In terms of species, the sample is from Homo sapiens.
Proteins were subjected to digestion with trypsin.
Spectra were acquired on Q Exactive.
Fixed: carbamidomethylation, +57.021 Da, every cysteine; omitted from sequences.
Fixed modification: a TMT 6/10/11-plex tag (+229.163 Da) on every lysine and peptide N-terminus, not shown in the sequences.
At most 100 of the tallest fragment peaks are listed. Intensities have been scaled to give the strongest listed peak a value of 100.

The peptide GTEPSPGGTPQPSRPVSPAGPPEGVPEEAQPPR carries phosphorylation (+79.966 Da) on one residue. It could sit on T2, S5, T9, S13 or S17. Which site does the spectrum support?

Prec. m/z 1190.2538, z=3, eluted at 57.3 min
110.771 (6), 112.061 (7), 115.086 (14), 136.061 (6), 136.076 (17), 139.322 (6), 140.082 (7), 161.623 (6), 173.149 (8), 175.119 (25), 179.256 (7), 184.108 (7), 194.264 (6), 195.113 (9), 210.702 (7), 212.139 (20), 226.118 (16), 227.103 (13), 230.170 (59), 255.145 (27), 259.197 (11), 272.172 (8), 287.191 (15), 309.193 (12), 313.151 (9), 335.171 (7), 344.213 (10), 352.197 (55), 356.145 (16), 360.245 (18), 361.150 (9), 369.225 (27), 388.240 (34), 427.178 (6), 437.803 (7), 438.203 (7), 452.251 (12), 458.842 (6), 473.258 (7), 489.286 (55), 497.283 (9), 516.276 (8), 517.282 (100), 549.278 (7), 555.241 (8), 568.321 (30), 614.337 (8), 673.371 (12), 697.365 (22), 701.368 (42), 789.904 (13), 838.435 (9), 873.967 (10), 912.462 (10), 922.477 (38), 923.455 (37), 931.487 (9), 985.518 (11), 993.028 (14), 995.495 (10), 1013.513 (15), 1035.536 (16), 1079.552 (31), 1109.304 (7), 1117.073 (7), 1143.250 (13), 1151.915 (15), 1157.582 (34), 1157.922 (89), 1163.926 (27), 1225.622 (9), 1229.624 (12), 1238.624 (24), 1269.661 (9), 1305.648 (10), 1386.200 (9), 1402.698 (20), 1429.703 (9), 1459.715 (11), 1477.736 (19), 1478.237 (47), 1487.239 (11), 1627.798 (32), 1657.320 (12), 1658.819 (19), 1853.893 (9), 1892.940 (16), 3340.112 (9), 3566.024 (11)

Localized to S17: GTEPSPGGTPQPSRPVS(ph)PAGPPEGVPEEAQPPR. A modification at S17 accounts for b14^2 at 789.904 and b15^2 at 838.435, whereas one at S13 does not. Modification at S17 explains b14^2 at 789.904, b15^2 at 838.435 and b9 at 1013.513; modification at T9 does not. Compatible with b5 at 701.368, b14^2 at 789.904 and b9 at 1013.513: S17. Not compatible: S5.

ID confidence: 0.90
Interpreted peaks:
y1: 175.119
int(PP): 195.113
int(PQ): 226.118
int(EP): 227.103
tag ion: 230.170
y2-NH3: 255.145
a1: 259.197
y2: 272.172
b1: 287.191
int(QPS): 313.151
y3-NH3: 352.197
int(PEE): 356.145
a2: 360.245
y3: 369.225
b2: 388.240
a3: 489.286
y4: 497.283
b3: 517.282
int(PEEAQ): 555.241
y5: 568.321
b4: 614.337
a5: 673.371
y6: 697.365
b5: 701.368
b14^2: 789.904
b15^2: 838.435
b8: 912.462
b17-H3PO4^2: 922.477
y8: 923.455
a9: 985.518
b9-H2O: 995.495
b9: 1013.513
y10: 1079.552
y22-H3PO4^2: 1117.073
p-H3PO4^3: 1157.582
p-H3PO4^3 13C: 1157.922
y24-H3PO4^2: 1229.624
b11: 1238.624
y12: 1305.648
y13: 1402.698
y14: 1459.715
y30-H3PO4^2: 1477.736
y30-H3PO4^2 13C: 1478.237
y16: 1627.798
b15-NH3: 1658.819
y19-H3PO4: 1892.940